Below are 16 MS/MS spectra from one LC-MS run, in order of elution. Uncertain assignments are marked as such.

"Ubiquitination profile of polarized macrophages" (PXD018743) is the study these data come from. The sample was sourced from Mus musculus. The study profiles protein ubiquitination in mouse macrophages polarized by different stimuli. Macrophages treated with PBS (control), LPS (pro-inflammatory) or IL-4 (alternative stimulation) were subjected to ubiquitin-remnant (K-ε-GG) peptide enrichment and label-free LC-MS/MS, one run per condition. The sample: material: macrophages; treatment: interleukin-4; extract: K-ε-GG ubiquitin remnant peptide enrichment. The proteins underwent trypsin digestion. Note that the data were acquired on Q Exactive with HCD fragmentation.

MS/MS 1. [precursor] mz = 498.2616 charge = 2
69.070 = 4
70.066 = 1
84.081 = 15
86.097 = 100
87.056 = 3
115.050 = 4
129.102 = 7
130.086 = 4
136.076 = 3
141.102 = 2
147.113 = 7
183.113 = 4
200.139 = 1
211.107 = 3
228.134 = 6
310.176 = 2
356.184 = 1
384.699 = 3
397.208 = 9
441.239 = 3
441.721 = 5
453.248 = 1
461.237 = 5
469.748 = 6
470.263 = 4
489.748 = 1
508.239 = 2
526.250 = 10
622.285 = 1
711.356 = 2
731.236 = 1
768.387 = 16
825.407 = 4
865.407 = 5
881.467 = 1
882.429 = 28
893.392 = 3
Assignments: 84.081 imm(K-NH3), 86.097 imm(L/I), 87.056 imm(N), 129.102 y1-H2O, 130.086 y1-NH3, 136.076 imm(Y), 147.113 y1, 200.139 a2, 211.107 b2-NH3, 228.134 b2, 310.176 y2, 384.699 y5++, 397.208 y3, 441.721 y6++, 453.248 b3-NH3, 489.748 precursor-NH3++, 508.239 y4-H2O, 526.250 y4, 622.285 K[GG]ESY internal, 768.387 y5, 865.407 y6-NH3, 882.429 y6
Candidate peptides:
1. INK[GG]ESYK [very strong]
PTMs: a diglycine remnant of ubiquitin on K3

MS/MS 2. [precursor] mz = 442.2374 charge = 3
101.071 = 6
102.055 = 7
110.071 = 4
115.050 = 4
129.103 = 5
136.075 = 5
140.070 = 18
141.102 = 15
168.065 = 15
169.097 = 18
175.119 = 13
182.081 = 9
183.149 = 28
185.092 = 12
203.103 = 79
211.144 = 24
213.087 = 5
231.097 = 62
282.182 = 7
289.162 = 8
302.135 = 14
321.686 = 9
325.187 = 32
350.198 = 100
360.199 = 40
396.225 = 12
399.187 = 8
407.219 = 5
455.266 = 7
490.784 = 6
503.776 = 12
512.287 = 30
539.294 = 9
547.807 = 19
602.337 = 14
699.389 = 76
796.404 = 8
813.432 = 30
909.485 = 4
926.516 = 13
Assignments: 102.055 imm(E), 141.102 AP-CO internal, 169.097 AP internal, 175.119 y1, 183.149 PL-CO internal, 203.103 a2, 211.144 PL internal, 213.087 b2-H2O, 231.097 b2, 282.182 APL internal, 289.162 y2, 302.135 b3, 325.187 PLN internal, 350.198 y5++, 360.199 y3, 396.225 APLN internal, 399.187 b4, 407.219 y6++, 503.776 y8-NH3++, 512.287 y8++, 539.294 y9-NH3++, 547.807 y9++, 602.337 y4, 699.389 y5, 796.404 y6-NH3, 813.432 y6, 909.485 y7-NH3, 926.516 y7
Candidate peptides:
1. TEAPLNPK[GG]ANR [very strong]
PTMs: a diglycine remnant of ubiquitin on K8

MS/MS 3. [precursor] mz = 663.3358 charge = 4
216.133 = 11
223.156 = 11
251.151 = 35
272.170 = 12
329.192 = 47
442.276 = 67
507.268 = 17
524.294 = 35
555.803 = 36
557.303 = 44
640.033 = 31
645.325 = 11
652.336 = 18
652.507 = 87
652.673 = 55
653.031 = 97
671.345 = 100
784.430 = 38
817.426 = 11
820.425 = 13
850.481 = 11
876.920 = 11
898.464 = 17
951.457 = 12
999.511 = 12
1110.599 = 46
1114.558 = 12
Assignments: 223.156 a2, 251.151 b2, 272.170 y2, 329.192 y3, 442.276 y4, 507.268 b4, 557.303 y5, 671.345 y6, 784.430 y7, 876.920 b14++, 898.464 y8, 951.457 y17++, 999.511 y9, 1114.558 y10
Candidate peptides:
1. HLQQK[GG]AGTC[Carbamidomethyl]GVK[GG]DTNLNDLGPR [moderate]

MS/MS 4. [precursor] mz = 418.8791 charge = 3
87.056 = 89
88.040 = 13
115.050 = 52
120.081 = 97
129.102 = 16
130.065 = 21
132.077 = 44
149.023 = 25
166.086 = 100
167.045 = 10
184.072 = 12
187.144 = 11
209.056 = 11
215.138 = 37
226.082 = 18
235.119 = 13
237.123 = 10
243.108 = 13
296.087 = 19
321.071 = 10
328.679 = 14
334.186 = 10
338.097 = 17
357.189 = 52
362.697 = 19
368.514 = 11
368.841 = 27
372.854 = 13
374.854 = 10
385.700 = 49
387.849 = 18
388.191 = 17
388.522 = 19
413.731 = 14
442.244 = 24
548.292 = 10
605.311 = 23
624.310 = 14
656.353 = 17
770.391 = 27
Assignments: 87.056 a1, 120.081 imm(F), 166.086 y1, 226.082 b2-NH3, 235.119 PH internal, 237.123 y2, 243.108 b2, 385.700 y6++, 442.244 y7++, 605.311 PHK[GG]GA internal, 770.391 y6
Candidate peptides:
1. NQEIPHK[GG]GAF [very strong]
PTMs: a diglycine remnant of ubiquitin on K7
Source protein: Serine/threonine-protein phosphatase 6 catalytic subunit (Ppp6c, Q9CQR6)

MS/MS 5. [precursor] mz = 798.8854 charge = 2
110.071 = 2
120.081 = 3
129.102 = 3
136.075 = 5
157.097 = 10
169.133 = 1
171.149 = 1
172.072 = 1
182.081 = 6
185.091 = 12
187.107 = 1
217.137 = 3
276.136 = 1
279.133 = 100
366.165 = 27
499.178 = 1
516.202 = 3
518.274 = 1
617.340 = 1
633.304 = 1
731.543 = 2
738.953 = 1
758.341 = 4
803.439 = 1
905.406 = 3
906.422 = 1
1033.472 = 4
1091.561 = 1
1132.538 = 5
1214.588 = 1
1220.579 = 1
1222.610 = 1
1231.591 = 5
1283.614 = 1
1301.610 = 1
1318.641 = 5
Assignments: 120.081 imm(F), 136.075 imm(Y), 157.097 SP-CO internal, 172.072 b2, 182.081 y1, 185.091 SP internal, 187.107 VS internal, 276.136 FQ internal, 279.133 y2, 366.165 y3, 499.178 b5-NH3, 516.202 b5, 518.274 K[GG]FQ internal, 617.340 K[GG]FQV internal, 758.341 b6, 905.406 b7, 1033.472 b8, 1132.538 b9, 1214.588 b10-NH3, 1231.591 b10, 1301.610 b11-NH3, 1318.641 b11
Candidate peptides:
1. NGTNEK[GG]FQVVSPY [very strong]
PTMs: a diglycine remnant of ubiquitin on K6

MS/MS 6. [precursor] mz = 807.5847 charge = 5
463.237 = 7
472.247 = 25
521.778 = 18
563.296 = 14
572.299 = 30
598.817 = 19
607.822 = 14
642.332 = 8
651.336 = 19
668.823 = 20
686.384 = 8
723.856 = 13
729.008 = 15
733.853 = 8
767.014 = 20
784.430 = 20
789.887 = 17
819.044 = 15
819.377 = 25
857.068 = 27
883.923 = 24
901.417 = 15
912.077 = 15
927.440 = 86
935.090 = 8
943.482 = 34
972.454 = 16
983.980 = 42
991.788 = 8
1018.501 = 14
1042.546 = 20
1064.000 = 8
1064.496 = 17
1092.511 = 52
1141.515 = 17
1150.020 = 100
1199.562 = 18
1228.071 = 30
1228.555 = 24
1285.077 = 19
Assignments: 463.237 b7-H2O++, 472.247 b7++, 521.778 b8++, 563.296 b9-H2O++, 572.299 b9++, 598.817 b10-H2O++, 607.822 b10++, 642.332 b11-H2O++, 651.336 b11++, 668.823 y12++, 686.384 b5, 723.856 b12-H2O++, 767.014 y21+++, 789.887 b13++, 819.044 b22+++, 819.377 b22+++ M+1, 857.068 y24+++, 883.923 y16++, 901.417 y8, 927.440 y17++, 943.482 b7, 972.454 y9, 983.980 y18++, 1042.546 b8, 1064.000 y19++, 1064.496 y19++ M+1, 1092.511 y20++, 1141.515 y21-NH3++, 1150.020 y21++, 1199.562 y11, 1228.071 b22++, 1285.077 y24++
Candidate peptides:
1. SK[GG]KEVQEVTASYNGVDGC[Carbamidomethyl]LSSTLEHQVASHNQSSNK with an M+1 precursor [weak]
2. SKK[GG]EVQEVTASYNGVDGC[Carbamidomethyl]LSSTLEHQVASHNQSSNK with an M+1 precursor [weak]
The fragments leave the site open.
Source protein: E3 SUMO-protein ligase PIAS1 (Pias1, O88907)

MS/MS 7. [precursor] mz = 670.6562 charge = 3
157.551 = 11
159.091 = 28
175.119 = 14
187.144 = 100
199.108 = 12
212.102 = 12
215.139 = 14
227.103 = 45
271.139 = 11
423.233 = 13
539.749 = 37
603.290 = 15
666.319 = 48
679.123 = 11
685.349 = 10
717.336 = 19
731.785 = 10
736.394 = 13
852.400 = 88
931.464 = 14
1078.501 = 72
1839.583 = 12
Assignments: 159.091 imm(W), 175.119 y1, 187.144 a2, 199.108 PE-CO internal, 212.102 NP internal, 215.139 b2, 227.103 PE internal, 423.233 y3, 539.749 y8++, 603.290 IK[GG]C[Carbamidomethyl]S internal, 666.319 y5, 852.400 y6, 931.464 b7, 1078.501 y8
Candidate peptides:
1. TIK[GG]C[Carbamidomethyl]SLNPEWNETFR with an M+1 precursor [strong]
PTMs: a diglycine remnant of ubiquitin on K3 and carbamidomethylation on C4
Source protein: Protein kinase C beta type (Prkcb, P68404)

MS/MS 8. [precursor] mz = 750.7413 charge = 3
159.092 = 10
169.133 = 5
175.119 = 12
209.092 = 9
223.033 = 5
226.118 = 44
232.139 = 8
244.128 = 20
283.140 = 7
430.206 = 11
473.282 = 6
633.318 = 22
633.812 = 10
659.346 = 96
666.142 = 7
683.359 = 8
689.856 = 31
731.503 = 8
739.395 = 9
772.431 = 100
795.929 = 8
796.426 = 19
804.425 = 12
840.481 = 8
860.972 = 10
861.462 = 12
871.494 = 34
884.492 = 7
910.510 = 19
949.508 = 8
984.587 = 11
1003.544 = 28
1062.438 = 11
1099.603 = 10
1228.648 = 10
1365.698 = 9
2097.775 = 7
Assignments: 159.092 imm(W), 175.119 y1, 226.118 b2-H2O, 232.139 y2, 244.128 b2, 430.206 b3, 473.282 y4, 633.318 b9++, 659.346 y6, 683.359 y12++, 689.856 b10++, 739.395 b11++, 772.431 y7, 795.929 b12++, 796.426 b12++ M+1, 804.425 y13++, 860.972 y14++, 871.494 y8, 884.492 b6, 910.510 y15++, 984.587 y9, 1003.544 y16++, 1099.603 y10, 1228.648 y11, 1365.698 y12
Candidate peptides:
1. DKWVLK[GG]HEDLVLGEQIGR with an M+1 precursor [very strong]
PTMs: a diglycine remnant of ubiquitin on K6
Source protein: Tyrosine-protein kinase Fes/Fps (Fes, P16879)

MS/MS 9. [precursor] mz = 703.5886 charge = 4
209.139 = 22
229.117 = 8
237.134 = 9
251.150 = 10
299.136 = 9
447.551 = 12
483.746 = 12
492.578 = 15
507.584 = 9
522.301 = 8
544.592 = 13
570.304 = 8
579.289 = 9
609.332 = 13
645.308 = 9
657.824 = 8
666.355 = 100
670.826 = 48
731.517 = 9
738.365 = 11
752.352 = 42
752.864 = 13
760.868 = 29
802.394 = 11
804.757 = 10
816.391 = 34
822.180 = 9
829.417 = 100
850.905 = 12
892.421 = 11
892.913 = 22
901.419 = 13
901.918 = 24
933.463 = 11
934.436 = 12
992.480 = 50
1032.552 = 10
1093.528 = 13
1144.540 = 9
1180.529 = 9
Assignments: 209.139 a2, 229.117 ID internal, 237.134 b2, 251.150 HL internal, 447.551 b11+++, 483.746 b8++, 522.301 y4, 544.592 b13+++, 579.289 b5, 609.332 y5, 666.355 y6, 670.826 b11++, 752.352 b12++, 816.391 b13++, 829.417 b7, 850.905 b14-H2O++, 901.419 b15-H2O++, 901.918 b15-NH3++, 992.480 y8, 1093.528 y9
Candidate peptides:
1. HVNIDHLHVGW[Dioxidation]YQSTYYGSFVTR [strong]
PTMs: dioxidation on W11
Source protein: Eukaryotic translation initiation factor 3 subunit H (Eif3h, Q91WK2)

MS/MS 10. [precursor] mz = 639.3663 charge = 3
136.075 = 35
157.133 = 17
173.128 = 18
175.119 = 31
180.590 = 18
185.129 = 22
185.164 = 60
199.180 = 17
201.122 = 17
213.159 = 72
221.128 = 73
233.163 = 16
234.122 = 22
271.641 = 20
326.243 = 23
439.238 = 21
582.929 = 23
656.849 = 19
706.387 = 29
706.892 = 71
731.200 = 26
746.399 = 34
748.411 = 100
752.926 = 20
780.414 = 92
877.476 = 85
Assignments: 157.133 AL-CO internal, 173.128 VT-CO internal, 175.119 y1, 185.129 AL internal, 185.164 a2, 201.122 VT internal, 213.159 b2, 326.243 b3, 439.238 y7++, 746.399 y14++, 780.414 y6, 877.476 y7
Candidate peptides:
1. LVLVTQAGGSLPALHFHR [strong]
PTMs: none
Source protein: TBC1 domain family member 17 (Tbc1d17, Q8BYH7)

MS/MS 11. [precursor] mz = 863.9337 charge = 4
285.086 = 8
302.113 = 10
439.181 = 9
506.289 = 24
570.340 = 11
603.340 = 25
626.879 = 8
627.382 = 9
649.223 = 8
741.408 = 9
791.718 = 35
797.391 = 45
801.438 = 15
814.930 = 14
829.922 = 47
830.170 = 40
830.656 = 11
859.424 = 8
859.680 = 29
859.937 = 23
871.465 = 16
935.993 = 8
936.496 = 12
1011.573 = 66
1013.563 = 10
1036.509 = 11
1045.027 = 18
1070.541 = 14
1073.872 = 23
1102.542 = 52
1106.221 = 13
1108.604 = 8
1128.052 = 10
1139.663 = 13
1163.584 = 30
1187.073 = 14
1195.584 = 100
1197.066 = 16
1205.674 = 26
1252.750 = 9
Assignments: 439.181 PPEN[Deamidated] internal, 506.289 y8++, 603.340 y10++, 859.424 precursor-H2O++++, 859.680 precursor-NH3++++, 859.937 precursor-NH3++++ M+1, 1011.573 y8, 1108.604 y9, 1128.052 y18++, 1205.674 y10
Candidate peptides:
1. HPPEN[Deamidated]GKPNILNC[Carbamidomethyl]YVTQFHPPHIEIQMLK [very weak]
2. HPPENGKPN[Deamidated]ILNC[Carbamidomethyl]YVTQFHPPHIEIQMLK [very weak]
The fragments leave the site open.

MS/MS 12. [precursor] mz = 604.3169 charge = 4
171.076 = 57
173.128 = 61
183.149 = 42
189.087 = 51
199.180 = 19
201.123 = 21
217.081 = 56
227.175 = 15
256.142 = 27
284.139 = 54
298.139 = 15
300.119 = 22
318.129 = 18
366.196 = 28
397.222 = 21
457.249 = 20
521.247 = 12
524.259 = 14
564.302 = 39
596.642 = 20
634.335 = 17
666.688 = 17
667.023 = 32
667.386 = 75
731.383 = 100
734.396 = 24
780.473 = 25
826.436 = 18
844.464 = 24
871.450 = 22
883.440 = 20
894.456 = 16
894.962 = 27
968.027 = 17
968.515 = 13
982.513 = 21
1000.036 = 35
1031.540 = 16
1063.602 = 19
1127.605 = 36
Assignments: 189.087 a2, 217.081 b2, 300.119 b3-H2O, 318.129 b3, 366.196 y6++, 397.222 PWL internal, 457.249 y4-CH4SO, 521.247 y4, 524.259 b13+++, 564.302 y9++, 596.642 y14+++, 634.335 y5, 666.688 y16+++, 667.023 y16+++ M+1, 667.386 y6-CH4SO, 731.383 y6, 734.396 PIHSWI internal, 780.473 y7-CH4SO, 844.464 y7, 894.456 y14++, 894.962 y14++ M+1, 1063.602 y9-CH4SO, 1127.605 y9
Candidate peptides:
1. TDTVPIHSWIHPWLPLM[Oxidation]QAR [strong]
PTMs: oxidation on M17
Source protein: Tuftelin-interacting protein 11 (Tfip11, Q9ERA6)

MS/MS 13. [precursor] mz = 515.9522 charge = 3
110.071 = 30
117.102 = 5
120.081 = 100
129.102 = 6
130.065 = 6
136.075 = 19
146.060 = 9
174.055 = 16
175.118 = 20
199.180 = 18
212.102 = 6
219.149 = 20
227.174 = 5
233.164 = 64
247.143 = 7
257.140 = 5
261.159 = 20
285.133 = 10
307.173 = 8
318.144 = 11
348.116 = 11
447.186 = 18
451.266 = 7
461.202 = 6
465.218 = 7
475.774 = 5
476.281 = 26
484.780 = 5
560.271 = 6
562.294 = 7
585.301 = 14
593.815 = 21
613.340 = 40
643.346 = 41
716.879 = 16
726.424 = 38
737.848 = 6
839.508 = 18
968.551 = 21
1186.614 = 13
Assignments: 110.071 imm(H), 120.081 imm(F), 175.118 y1, 199.180 IL-CO internal, 219.149 FV-CO internal, 227.174 IL internal, 233.164 a2, 247.143 FV internal, 261.159 b2, 307.173 y5++, 318.144 VW[Dioxidation] internal, 348.116 W[Dioxidation]E internal, 447.186 VW[Dioxidation]E internal, 451.266 ILHS internal, 461.202 W[Dioxidation]EI internal, 475.774 y8-H2O++, 476.281 y4, 484.780 y8++, 560.271 VW[Dioxidation]EI internal, 585.301 y9-NH3++, 593.815 y9++, 613.340 y5, 643.346 y10++, 716.879 y11++, 726.424 y6, 839.508 y7, 968.551 y8, 1186.614 y9
Candidate peptides:
1. LFVW[Dioxidation]EILHSTIR [strong]
PTMs: dioxidation on W4
Source protein: Nuclear cap-binding protein subunit 1 (Ncbp1, Q3UYV9)

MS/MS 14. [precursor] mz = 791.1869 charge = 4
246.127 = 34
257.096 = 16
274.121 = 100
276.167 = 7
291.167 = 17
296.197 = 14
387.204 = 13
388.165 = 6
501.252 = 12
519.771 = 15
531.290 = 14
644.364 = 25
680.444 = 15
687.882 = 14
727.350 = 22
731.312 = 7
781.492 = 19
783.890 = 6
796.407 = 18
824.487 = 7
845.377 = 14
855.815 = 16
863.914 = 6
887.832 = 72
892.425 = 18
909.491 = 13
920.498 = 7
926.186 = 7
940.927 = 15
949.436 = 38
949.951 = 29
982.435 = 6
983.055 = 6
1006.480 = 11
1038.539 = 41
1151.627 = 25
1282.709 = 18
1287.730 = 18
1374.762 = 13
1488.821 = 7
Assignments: 246.127 a2, 274.121 b2, 291.167 y3, 387.204 b3, 388.165 C[Carbamidomethyl]IN internal, 501.252 b4, 644.364 y12++, 687.882 y13++, 824.487 y8, 887.832 y24+++, 983.055 y18++, 1282.709 y23++, 1287.730 y12, 1374.762 y13
Candidate peptides:
1. LC[Carbamidomethyl]INPPLFEIHQVLLSPTQHHVALIGSK [strong]
PTMs: carbamidomethylation on C2

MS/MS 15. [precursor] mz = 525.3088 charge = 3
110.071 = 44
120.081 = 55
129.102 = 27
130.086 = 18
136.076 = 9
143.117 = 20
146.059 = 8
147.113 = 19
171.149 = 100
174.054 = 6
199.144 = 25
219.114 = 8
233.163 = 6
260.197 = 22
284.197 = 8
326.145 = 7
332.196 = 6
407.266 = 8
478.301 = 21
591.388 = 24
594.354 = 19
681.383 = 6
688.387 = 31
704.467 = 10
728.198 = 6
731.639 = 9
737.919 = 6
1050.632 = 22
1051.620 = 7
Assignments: 110.071 imm(H), 120.081 imm(F), 129.102 y1-H2O, 130.086 y1-NH3, 147.113 y1, 171.149 a2, 199.144 b2, 219.114 AF internal, 260.197 y2, 326.145 STH internal, 332.196 LAF internal, 407.266 y3, 478.301 y4, 591.388 y5, 594.354 y10++, 688.387 y12++, 704.467 y6, 737.919 y13++, 1050.632 y9
Candidate peptides:
1. VVSTHGVW[Trp->Kynurenin]LLAFLK [strong]
PTMs: oxidation to kynurenine on W8
Source protein: Triggering receptor expressed on myeloid cells 2 (Trem2, Q99NH8)

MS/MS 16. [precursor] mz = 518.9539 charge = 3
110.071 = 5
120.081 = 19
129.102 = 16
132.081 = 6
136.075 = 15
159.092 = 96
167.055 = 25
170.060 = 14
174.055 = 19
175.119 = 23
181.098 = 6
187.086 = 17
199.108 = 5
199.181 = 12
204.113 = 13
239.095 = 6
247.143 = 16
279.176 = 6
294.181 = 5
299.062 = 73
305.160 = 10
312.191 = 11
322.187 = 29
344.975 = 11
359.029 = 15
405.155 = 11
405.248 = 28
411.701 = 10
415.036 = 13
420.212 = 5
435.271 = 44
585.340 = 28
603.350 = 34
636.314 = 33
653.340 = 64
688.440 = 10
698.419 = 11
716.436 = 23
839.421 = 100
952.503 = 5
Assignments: 120.081 imm(F), 136.075 imm(Y), 159.092 imm(W), 175.119 y1, 181.098 PT-H2O internal, 199.108 PT internal, 294.181 PTI-H2O internal, 305.160 y2-NH3, 312.191 PTI internal, 322.187 y2, 405.155 WW[Dioxidation] internal, 405.248 b3, 411.701 y5-NH3++, 420.212 y5++, 435.271 y3, 585.340 b5-H2O, 603.350 b5, 636.314 y4-NH3, 653.340 y4, 688.440 a6, 698.419 b6-H2O, 716.436 b6, 839.421 y5, 952.503 y6
Candidate peptides:
1. KIYPTIWW[Dioxidation]LFR [strong]
PTMs: dioxidation on W8